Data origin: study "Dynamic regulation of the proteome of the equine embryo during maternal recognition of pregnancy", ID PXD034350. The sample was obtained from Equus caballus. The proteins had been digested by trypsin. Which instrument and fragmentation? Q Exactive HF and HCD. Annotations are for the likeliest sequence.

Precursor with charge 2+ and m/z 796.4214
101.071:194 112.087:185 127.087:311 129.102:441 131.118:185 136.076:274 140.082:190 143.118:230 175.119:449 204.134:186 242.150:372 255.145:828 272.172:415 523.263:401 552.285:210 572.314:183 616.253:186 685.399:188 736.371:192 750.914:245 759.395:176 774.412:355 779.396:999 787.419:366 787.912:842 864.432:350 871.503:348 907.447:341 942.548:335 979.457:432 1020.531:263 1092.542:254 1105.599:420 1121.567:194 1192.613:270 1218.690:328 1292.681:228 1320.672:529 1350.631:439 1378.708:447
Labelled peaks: y1 +R = 175.119, y2 +P = 272.172, y5 +TAQ = 572.314, y6 +L = 685.399, y8 +SV = 871.503, y10 +YA = 1105.599, y11 +L = 1218.690, y12 +C(cam) = 1378.708, b7 = 907.447, b8 +L = 1020.531, b9 +T = 1121.567, b10 +A = 1192.613, b11 +Q = 1320.672, y2-NH3 = 255.145, b9-H2O++ = 552.285, a11 = 1292.681, p-H2O++ = 787.419, p-NH3++ = 787.912, imm(Q) = 101.071, imm(R-NH3) = 112.087, imm(Y) = 136.076
Suggested sequence: (cam)-RC(cam)LYASVLTAQPR [90%]
PTMs: carbamidomethylation on the N-terminus and carbamidomethylation on C2
Calculated mass: 1590.8300 Da
Bond coverage: 10 of 12
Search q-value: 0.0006
Source protein: Elongation factor 2 (EEF2, A0A3Q2IB08)
Residues: 727-739
Protein's organism: Equus caballus
Precursor neutral mass: 1590.828 Da
Order not shown by the fragments: Y4-A5, S6-V7